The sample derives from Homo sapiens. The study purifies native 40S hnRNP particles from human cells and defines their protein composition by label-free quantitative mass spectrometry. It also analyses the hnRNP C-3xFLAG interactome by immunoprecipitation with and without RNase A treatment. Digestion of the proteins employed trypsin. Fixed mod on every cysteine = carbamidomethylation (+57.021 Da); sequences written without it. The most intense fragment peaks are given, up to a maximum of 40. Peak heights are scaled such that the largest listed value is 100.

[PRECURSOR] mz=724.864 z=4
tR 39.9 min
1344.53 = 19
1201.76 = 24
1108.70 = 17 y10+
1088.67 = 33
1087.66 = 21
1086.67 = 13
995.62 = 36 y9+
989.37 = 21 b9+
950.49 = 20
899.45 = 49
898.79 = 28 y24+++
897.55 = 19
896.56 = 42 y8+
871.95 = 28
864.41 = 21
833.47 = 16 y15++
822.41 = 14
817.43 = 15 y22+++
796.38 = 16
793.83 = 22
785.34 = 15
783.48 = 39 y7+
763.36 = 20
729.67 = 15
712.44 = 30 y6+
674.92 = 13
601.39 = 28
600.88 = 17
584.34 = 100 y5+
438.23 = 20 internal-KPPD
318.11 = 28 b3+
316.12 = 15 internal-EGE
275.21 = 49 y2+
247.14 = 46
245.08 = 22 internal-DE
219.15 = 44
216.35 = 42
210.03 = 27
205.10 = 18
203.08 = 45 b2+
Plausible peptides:
1) AMDEMN(-nh3)GKEIEGEEIEIVLAKPPDKK: 35%